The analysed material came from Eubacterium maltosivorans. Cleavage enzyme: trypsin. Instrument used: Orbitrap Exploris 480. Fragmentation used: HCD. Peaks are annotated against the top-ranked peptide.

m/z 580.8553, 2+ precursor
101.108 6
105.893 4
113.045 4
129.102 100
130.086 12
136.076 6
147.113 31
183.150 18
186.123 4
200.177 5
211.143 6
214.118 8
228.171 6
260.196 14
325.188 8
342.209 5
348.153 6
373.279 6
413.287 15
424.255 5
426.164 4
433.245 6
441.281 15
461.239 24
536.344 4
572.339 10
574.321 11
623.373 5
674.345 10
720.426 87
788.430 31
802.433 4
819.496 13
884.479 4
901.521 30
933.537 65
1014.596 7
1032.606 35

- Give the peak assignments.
  y1 +K = 147.113 | y2 +I = 260.196 | y3 +L = 373.279 | y4 +Y = 536.344 | y5 +S = 623.373 | y6 +P = 720.426 | y7 +V = 819.496 | y8 +N = 933.537 | y9 +V = 1032.606 | b2 +KV = 228.171 | b3 +N = 342.209 | b4 +V = 441.281 | b7 +PSY = 788.430 | b9 +LI = 1014.596 | y1-H2O = 129.102 | y1-NH3 = 130.086 | b2-NH3 = 211.143 | b3-NH3 = 325.188 | b4-NH3 = 424.255 | b8-NH3 = 884.479 | a1 = 101.108 | a2 = 200.177 | a4 = 413.287 | precursor-NH3²⁺ = 572.339 | int. VN-CO = 186.123 | int. VN = 214.118 | int. PSY = 348.153 | int. PSYL = 461.239 | int. PSYLI = 574.321 | Y immonium = 136.076

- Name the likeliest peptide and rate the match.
  1. KVNVPSYLIK	99%

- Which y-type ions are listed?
  y1, y2, y3, y4, y5, y6, y7, y8 and y9.

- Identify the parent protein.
  Small ribosomal subunit protein uS4 (rpsD, A0A4P9CAH6), residues 132 to 141.

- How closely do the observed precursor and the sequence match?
  That is an error of -0.4 ppm, since the calculated m/z is 580.8555.

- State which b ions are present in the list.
  b2, b3, b4, b7 and b9.